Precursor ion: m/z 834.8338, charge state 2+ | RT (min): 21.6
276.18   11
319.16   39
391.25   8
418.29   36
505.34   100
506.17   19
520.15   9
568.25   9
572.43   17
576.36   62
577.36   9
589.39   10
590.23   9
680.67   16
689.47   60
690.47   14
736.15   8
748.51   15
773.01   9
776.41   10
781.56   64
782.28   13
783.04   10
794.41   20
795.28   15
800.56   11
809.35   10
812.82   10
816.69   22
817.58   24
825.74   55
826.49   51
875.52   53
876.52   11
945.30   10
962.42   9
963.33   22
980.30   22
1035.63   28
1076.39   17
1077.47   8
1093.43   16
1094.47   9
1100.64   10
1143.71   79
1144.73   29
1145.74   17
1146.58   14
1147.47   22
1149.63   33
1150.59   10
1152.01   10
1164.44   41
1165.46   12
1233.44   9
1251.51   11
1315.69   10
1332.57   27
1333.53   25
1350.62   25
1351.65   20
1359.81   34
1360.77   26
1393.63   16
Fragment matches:
ion	m/z
y3 +GSR	319.16
y4 +V	418.29
y5 +S	505.34
y6 +A	576.36
y7 +L	689.47
y9 +GE	875.52
y10 +C(+57.02)	1035.63
y11 +N	1149.63
y13 +DE	1393.63
b2 +C(+57.02)D	276.18
b3 +D	391.25
b4 +E	520.15
b6 +NC(+57.02)	794.41
b8 +GE	980.30
b9 +L	1093.43
b10 +A	1164.44
b11 +S	1251.51
b12 +V	1350.62
b8-NH3	963.33
b9-NH3	1076.39
b10-NH3	1147.47
b11-H2O	1233.44
b12-H2O	1332.57
prec-H2O²⁺	825.74
y5 iso1	506.17
y6 iso1	577.36
y7 iso1	690.47
y9 iso1	876.52
b9-NH3 iso1	1077.47
b9 iso1	1094.47
y11 iso1	1150.59
b10 iso1	1165.46
b12 iso1	1351.65
Likeliest peptide: C(+57.02)DDENC(+57.02)GELASVGSR
Chance of being right: 99%
Modifications: carbamidomethylation on C1 and carbamidomethylation on C6
Calculated mass: 1667.6515 Da
Precursor mass error: +0.9 ppm
Matched intensity: 59%
Bond coverage: 10 of 14
Source protein: Isoleucine--tRNA ligase (ileS, A0AAC9W1N0)
Residues: 463-477
Species: Eubacterium limosum

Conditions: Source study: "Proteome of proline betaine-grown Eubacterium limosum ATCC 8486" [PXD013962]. Organism of origin: Eubacterium limosum. Protein cleavage by trypsin. The experiment used Orbitrap Fusion as its mass spectrometer. MS2 resolution: low (0.5 m/z tolerance).